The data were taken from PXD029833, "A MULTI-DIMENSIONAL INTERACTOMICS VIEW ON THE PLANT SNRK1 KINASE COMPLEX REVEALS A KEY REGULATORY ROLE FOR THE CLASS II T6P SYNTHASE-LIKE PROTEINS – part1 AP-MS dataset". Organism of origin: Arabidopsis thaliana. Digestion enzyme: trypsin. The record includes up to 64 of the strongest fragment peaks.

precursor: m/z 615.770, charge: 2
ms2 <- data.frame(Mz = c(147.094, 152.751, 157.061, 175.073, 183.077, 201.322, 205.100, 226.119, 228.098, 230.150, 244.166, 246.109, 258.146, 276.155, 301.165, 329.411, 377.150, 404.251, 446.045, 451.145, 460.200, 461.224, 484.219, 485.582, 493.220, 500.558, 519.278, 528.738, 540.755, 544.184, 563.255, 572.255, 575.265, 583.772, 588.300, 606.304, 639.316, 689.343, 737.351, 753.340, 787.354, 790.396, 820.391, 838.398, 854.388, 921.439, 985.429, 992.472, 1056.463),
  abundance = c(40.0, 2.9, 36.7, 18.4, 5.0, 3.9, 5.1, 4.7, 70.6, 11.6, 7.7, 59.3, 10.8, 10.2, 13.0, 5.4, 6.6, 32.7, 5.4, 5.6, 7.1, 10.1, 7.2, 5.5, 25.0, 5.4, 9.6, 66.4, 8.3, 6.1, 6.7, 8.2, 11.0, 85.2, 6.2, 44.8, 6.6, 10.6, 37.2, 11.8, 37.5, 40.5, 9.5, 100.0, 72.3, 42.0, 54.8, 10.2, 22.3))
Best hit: SSAM[Oxidation]TMSDKEK
ID confidence: 70%
Next best: SSAMTM[Oxidation]SDKEK (prob. 30%)
These differ only in where the modification sits.
Observed mass: 1229.525 Da
Fragment assignments, taking the likeliest candidate: 838.398 y7; 583.772 precursor-64^2; 228.098 b3-18; 528.738 y9^2; 246.109 b3; 985.429 y8; 606.304 y5; 921.439 y8-64; 737.351 y6; 157.061 b2-18; 404.251 y3; 493.220 y8^2; 1056.463 y9; 175.073 b2; 258.146 y2-18; 276.155 y2; 992.472 y9-64; 461.224 y8-64^2; 519.278 y4; 820.391 y7-18; 572.255 y10^2; 484.219 y8-18^2; 460.200 internal-SDKE; 563.255 y10-18^2; 588.300 y5-18